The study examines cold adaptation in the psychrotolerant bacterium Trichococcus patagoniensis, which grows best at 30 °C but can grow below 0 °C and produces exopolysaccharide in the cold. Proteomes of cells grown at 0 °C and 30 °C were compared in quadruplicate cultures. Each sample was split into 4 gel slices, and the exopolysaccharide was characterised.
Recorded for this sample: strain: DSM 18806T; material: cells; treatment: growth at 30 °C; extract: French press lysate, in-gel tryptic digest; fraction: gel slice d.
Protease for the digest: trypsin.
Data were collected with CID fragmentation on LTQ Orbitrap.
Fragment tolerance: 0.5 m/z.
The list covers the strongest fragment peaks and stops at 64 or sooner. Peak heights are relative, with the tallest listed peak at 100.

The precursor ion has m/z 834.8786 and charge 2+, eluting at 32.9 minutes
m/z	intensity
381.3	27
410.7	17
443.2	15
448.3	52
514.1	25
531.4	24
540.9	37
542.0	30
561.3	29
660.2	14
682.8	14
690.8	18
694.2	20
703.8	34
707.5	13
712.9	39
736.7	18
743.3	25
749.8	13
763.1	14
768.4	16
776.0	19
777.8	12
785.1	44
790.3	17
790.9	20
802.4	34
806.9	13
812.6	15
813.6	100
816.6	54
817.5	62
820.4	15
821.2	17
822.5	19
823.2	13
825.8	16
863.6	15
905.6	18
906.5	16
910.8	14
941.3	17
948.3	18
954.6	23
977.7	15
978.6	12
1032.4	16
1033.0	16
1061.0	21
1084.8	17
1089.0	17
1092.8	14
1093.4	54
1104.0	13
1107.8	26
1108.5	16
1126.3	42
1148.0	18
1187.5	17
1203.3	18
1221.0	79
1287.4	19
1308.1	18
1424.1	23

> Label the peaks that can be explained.
448.3 y4 | 561.3 y5 +I | 1093.4 y10 | 712.9 y13++ +SMI | 1108.5 b10 | 825.8 precursor-H2O++

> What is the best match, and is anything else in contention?
LMSMIDDC[Carbamidomethyl]AAISGER
P(correct): 99%

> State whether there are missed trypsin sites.
None were missed.

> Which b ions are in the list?
b10.

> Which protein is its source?
Acyl-CoA hydrolase (C8U37_1295, A0A2T5I952), residues 40 to 54.